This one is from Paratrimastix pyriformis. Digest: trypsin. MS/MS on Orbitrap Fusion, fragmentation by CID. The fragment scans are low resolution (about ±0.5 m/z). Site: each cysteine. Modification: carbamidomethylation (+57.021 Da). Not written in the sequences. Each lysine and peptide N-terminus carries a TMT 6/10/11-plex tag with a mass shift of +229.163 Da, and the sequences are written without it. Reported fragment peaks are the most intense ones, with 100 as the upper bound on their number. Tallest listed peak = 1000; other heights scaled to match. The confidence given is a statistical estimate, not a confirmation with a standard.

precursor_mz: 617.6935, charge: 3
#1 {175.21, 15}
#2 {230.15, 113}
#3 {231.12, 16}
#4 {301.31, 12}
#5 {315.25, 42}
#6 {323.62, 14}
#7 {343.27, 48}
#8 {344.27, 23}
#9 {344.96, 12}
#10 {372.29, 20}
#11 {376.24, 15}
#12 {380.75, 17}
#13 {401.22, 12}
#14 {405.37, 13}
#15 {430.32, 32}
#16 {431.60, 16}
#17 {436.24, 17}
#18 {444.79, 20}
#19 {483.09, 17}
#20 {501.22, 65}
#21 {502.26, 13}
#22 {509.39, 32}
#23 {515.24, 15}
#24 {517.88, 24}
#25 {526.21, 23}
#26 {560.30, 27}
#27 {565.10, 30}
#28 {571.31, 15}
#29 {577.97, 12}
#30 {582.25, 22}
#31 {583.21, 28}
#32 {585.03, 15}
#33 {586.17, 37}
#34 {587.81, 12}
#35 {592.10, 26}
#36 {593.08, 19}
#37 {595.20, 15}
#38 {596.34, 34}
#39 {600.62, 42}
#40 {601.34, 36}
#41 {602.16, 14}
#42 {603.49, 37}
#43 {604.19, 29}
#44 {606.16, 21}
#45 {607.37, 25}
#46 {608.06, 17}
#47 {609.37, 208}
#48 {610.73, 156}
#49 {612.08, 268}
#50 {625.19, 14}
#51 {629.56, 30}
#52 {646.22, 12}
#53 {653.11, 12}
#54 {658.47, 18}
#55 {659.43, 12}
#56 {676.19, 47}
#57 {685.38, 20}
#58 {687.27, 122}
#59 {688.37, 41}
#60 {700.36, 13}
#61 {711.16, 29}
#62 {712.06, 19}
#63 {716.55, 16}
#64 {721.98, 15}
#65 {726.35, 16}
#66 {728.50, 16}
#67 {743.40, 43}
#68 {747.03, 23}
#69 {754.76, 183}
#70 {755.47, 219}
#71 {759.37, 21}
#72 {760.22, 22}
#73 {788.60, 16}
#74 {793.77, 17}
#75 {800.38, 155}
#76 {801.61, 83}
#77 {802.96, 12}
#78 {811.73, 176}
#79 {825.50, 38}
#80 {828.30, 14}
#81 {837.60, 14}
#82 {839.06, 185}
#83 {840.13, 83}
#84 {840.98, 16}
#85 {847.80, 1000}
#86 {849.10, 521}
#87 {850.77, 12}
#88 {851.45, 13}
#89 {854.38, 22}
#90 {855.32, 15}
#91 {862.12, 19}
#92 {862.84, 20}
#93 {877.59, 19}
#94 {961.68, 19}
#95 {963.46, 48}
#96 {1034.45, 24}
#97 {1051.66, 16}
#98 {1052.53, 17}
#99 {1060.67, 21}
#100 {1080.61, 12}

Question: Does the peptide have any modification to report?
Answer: No modifications to list.

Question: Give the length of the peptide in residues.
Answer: 11 amino acid residues.

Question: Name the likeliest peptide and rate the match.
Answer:
  ISAWLYQNNKR (firm, 99%)

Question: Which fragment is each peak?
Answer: a1 = 315.25 | b1 = 343.27 | b2 = 430.32 | b3 = 501.22 | b3 isotope = 502.26 | y6++ = 526.21 | b8++ = 603.49 | b4 = 687.27 | b4 isotope = 688.37 | y4-NH3 = 743.40 | y10++ = 754.76 | b5 = 800.38 | b10++ = 839.06 | b6 = 963.46 | y6-NH3 = 1034.45

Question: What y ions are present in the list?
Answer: y6 and y10.